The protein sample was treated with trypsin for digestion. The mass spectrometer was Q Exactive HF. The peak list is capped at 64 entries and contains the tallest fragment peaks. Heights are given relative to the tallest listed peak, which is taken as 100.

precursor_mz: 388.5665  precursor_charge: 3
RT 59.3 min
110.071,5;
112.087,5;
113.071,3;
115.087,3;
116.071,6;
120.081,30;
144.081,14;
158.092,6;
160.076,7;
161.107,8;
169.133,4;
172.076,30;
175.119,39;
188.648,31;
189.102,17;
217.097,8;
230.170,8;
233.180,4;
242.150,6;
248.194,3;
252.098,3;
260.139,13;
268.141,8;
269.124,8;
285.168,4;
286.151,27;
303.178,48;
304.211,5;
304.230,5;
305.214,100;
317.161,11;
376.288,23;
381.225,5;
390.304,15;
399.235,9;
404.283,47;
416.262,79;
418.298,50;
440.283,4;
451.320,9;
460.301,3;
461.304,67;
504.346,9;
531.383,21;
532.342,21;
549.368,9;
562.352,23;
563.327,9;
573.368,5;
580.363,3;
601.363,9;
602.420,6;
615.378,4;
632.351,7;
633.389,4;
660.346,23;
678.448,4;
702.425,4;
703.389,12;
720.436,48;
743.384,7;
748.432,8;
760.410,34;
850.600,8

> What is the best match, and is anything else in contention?
(tmtpro)-VGAS(-h2o)FLQR (probable)

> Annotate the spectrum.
[(305.214, "whole tag"), (416.262, "y3"), (461.304, "b2"), (720.436, "a5"), (303.178, "y2"), (404.283, "b1"), (175.119, "y1"), (760.410, "y7"), (120.081, "immonium F"), (286.151, "y2-17"), (376.288, "a1"), (532.342, "b3"), (189.102, "internal-S(-h2o)F-28"), (703.389, "y6"), (399.235, "y3-17"), (563.327, "y4"), (504.346, "a3"), (601.363, "b4"), (748.432, "b5"), (217.097, "internal-S(-h2o)F"), (632.351, "y5"), (743.384, "y7-17"), (242.150, "internal-LQ"), (158.092, "y1-17"), (112.087, "immonium R-17"), (573.368, "a4"), (285.168, "y2-18")]